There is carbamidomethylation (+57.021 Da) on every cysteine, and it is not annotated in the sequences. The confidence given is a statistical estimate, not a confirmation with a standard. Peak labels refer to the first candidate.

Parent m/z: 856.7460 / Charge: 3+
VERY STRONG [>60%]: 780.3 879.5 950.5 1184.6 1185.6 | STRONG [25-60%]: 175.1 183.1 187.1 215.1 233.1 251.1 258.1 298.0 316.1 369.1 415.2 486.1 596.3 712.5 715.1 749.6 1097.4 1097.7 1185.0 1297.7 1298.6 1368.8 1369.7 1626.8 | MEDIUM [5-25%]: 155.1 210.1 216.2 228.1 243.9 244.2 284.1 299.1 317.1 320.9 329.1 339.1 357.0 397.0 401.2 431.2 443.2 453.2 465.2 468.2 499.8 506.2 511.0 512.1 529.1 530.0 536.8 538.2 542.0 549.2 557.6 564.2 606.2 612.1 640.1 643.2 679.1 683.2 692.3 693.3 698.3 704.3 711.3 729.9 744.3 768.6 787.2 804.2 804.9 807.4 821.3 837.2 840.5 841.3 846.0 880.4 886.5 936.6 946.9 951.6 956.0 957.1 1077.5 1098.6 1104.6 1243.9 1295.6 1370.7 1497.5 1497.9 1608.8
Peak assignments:
  175.1 y1
  564.2 y4
  780.3 y6
  879.5 y7
  950.5 y8
  1097.7 y9
  1297.7 y11
  1368.8 y12
  1497.9 y13
  749.6 y13²⁺
  956.0 y17²⁺
  1077.5 y19²⁺
  1185.0 y21²⁺
  316.1 b3
  415.2 b4
  1608.8 y14-NH3
  183.1 b2-H2O
  693.3 y5 or b13²⁺
  880.4 y7+i
  951.6 y8+i
  1098.6 y9+i
  1298.6 y11+i
  1369.7 y12+i
Proposed peptide: EADVNEEGVQEALSFAVSEFNKR - 99%
Modified residues: none
Molecular formula: C110H170N30O41
Explained intensity: 32%
Cleavages seen: 13 of 22
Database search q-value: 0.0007
Observed mass: 2567.216 Da
Order taken from the database: E1-A2, N5-E6, E7-Q10, L13-S14, S18-E19, F20-K22

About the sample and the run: Proteins were subjected to digestion with trypsin. Method used for fragmentation: HCD. The fragment scans are low resolution (about ±0.5 m/z).